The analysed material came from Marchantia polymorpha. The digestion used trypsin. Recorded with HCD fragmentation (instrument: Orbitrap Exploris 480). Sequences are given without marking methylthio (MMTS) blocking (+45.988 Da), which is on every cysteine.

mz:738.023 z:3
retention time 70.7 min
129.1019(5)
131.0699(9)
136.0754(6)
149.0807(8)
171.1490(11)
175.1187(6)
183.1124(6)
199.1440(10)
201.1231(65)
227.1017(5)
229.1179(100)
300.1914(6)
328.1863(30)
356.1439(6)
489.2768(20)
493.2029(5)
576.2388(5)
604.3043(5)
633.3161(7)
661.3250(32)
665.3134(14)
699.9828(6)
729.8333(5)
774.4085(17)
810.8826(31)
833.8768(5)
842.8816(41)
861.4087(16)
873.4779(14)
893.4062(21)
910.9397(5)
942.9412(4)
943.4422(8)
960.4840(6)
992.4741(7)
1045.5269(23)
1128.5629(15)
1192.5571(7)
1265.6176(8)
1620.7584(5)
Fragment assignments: y1+ 175.1187, y4+ 489.2768, y5+ 604.3043, y6+ 661.3250, y7+ 774.4085, y8+ 873.4779, y10+ 1045.5269, y11+ 1192.5571, y12++ 665.3134, y13++ 729.8333, y15++ 842.8816, y16++ 893.4062, y17++ 942.9412, y18++ 992.4741, b2+ 229.1179, b3+ 328.1863, y11-CH4SO+ 1128.5629, y12-CH4SO+ 1265.6176, y12-CH4SO++ 633.3161, y15-CH4SO+ 1620.7584, y15-CH4SO++ 810.8826, y15-H2O++ 833.8768, y16-CH4SO++ 861.4087, y17-CH4SO++ 910.9397, a2+ 201.1231, a3+ 300.1914, internal VV-CO 171.1490, internal VV 199.1440, internal PE 227.1017, internal PEE 356.1439, internal PEEH 493.2029, y17++ isotope 943.4422
Candidate sequences:
  VEVVTPEEHM(ox)GDVIGDLNSR - very high
Monoisotopic mass: 2211.0478 Da
Bond coverage: 14 of 19
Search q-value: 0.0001
Protein match: Elongation factor G, chloroplastic (AXG93_4577s1040, A0A176W5Y1)
Organism: Marchantia polymorpha
Observed mass: 2211.047 Da
Order taken from the database: V1-E2, P6-E7, G11-D12, L17-S19